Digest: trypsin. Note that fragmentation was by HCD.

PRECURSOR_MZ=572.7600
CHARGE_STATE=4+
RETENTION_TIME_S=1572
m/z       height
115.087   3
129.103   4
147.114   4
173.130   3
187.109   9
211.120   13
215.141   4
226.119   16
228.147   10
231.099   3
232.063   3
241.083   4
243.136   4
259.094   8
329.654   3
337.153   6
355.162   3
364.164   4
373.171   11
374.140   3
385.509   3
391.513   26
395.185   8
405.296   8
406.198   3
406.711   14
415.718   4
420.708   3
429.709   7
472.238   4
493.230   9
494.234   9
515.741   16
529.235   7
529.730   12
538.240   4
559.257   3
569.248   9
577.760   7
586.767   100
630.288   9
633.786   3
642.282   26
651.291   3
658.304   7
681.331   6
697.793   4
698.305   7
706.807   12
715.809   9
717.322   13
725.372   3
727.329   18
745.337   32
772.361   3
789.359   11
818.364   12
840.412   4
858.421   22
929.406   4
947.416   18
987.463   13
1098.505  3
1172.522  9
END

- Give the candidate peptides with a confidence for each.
  1. ARPM(ox)EGSLEEPQETSHSGSDK	90%

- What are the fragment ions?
  - 147.114: y1
- 406.198: y4
- 493.230: y5
- 630.288: y6
- 717.322: y7
- 818.364: y8
- 947.416: y9
- 538.240: y10^2+
- 1172.522: y11
- 586.767: y11^2+
- 391.513: y11^3+
- 651.291: y12^2+
- 715.809: y13^2+
- 772.361: y14^2+
- 228.147: b2
- 472.238: b4
- 658.304: b6
- 329.654: b6^2+
- 745.337: b7
- 373.171: b7^2+
- 858.421: b8
- 429.709: b8^2+
- 987.463: b9
- 494.234: b9^2+
- 129.103: y1-H2O
- 929.406: y9-H2O
- 529.235: y10-H2O^2+
- 529.730: y10-NH3^2+
- 577.760: y11-H2O^2+
- 642.282: y12-H2O^2+
- 706.807: y13-H2O^2+
- 211.120: b2-NH3
- 727.329: b7-H2O
- 364.164: b7-H2O^2+
- 840.412: b8-H2O
- 420.708: b8-H2O^2+
- 1098.505: b10-H2O
- 215.141: int LE-CO
- 226.119: int PQ
- 231.099: int ET
- 241.083: int EE-H2O
- 243.136: int LE
- 259.094: int EE
- 337.153: int EPQ-H2O
- 355.162: int EPQ
- 374.140: int PM(ox)E

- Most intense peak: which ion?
  mz=586.767; ion=y11^2+; description=the last 11 residues (PQETSHSGSDK), charge 2+

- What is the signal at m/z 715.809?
  The ion observed at m/z 715.809 is y13^2+. It represents the last 13 residues (EEPQETSHSGSDK), charge 2+.